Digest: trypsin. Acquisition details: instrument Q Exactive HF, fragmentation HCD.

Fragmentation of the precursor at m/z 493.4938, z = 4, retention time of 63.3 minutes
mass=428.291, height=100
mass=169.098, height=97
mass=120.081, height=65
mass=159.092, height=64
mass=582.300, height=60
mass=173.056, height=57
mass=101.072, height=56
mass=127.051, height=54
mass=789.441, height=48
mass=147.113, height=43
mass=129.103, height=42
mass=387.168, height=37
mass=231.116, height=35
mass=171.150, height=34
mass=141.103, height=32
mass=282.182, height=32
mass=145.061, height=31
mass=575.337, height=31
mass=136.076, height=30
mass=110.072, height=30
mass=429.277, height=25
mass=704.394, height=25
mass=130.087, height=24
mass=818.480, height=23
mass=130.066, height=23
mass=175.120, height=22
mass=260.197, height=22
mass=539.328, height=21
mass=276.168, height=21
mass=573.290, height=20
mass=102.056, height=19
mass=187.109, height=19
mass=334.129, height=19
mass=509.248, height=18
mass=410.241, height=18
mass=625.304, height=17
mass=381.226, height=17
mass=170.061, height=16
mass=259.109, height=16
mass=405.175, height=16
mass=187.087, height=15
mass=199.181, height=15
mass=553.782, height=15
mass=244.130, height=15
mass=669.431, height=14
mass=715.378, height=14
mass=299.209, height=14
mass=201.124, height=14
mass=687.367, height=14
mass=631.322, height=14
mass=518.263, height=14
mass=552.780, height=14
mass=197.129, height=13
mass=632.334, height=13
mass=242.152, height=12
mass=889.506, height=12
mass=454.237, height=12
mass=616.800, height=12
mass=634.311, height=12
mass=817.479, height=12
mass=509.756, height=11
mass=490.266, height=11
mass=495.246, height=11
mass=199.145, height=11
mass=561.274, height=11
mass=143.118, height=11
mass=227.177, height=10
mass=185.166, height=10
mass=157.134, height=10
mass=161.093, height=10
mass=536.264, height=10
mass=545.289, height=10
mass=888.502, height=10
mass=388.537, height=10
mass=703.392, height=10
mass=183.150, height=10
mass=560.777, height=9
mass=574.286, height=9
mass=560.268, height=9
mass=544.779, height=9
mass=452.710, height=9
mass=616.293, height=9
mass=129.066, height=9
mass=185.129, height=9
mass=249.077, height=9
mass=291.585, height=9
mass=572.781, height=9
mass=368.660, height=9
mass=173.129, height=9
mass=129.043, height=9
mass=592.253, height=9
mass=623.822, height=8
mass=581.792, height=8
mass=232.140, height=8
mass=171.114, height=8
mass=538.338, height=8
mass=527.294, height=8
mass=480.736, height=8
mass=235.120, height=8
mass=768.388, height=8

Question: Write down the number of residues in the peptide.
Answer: It has 15 residues.

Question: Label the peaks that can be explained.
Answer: 147.113 (y1); 381.226 (y3); 631.322 (y5); 768.388 (y6); 634.311 (y10^2); 405.175 (b3); 518.263 (b4); 129.103 (y1-H2O); 130.087 (y1-NH3); 561.274 (y9-NH3^2); 625.304 (y10-H2O^2); 259.109 (b2-H2O); 387.168 (b3-H2O); 102.056 (a1); 490.266 (a4); 101.072 (immonium Q); 110.072 (immonium H); 120.081 (immonium F); 136.076 (immonium Y); 159.092 (immonium W)

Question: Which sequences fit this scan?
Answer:
1) EFQLWEEQLHSYPHK	99%

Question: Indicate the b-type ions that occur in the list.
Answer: b3 and b4.

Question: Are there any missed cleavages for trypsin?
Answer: None were missed.